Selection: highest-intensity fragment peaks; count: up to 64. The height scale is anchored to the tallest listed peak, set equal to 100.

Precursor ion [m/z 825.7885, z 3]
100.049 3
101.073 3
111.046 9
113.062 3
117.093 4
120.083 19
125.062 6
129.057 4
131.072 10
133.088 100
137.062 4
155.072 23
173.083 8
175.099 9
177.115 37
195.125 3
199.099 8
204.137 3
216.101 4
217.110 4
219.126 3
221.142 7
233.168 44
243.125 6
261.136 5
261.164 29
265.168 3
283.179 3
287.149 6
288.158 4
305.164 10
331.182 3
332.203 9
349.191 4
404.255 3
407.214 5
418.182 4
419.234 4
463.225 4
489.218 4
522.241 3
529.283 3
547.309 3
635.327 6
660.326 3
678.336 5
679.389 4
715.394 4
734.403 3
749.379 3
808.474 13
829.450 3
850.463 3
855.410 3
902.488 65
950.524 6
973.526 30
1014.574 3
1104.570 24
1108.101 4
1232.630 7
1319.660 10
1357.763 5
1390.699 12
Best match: FLSDISLVDQPFVK(+57.02)NPDVTVGK
Certainty: weak
Close rivals: none
Explained peaks: 101.07 [imm. Q]; 120.08 [imm. F]; 204.14 [y2]; 233.17 [a2]; 261.16 [b2]; 404.26 [y4]; 463.23 [b4]; 679.39 [y12++]; 734.40 [y13-H2O++]; 829.45 [y8]; 850.46 [y15++]; 950.52 [y17++]; 1014.57 [y9]; 1108.10 [y20++]; 1357.76 [y12]

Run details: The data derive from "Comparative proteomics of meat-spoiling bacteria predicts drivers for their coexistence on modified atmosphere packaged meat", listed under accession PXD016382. Digestion enzyme: trypsin. Fragmentation by HCD; spectra measured on Q Exactive HF-X.